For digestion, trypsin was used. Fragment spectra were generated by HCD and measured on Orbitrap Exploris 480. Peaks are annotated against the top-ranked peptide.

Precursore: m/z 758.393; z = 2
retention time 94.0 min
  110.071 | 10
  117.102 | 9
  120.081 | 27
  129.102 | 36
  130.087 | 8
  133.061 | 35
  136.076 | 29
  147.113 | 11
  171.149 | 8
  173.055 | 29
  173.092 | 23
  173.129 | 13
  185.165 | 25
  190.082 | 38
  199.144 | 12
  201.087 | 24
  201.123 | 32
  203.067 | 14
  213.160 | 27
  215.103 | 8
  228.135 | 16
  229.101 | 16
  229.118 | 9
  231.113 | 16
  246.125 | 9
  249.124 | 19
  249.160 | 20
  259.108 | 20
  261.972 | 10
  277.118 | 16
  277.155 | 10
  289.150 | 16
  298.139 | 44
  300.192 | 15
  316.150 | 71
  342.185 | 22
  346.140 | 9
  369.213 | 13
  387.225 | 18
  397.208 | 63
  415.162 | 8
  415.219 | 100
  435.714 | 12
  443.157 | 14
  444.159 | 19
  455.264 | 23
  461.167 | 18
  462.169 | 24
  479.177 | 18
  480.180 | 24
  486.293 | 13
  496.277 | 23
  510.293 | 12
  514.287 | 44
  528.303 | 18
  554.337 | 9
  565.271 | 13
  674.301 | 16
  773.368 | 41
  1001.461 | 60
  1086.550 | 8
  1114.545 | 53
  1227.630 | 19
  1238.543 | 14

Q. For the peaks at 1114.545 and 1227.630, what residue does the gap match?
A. The spacing of 113.085 matches leucine or isoleucine (L/I), whose residue mass is 113.084.

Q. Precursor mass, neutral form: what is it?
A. It comes to 1514.771 Da, via (m/z − 1.00728) × 2.

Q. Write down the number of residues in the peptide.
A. Number of residues: 14.

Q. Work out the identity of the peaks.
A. 133.061 -> y1, 173.055 -> y2-NH3, 190.082 -> y2, 289.150 -> y3, 342.185 -> internal PMI, 435.714 -> b8++, 554.337 -> internal PMILV, 674.301 -> b6, 773.368 -> b7, 1001.461 -> b9, 1086.550 -> a10, 1114.545 -> b10, 1227.630 -> b11

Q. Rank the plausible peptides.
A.
1) VKDTDDVPMILVGN (prob. 99%)

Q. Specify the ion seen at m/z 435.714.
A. The ion b8++ accounts for m/z 435.714: the first 8 residues (VKDTDDVP), charge 2+.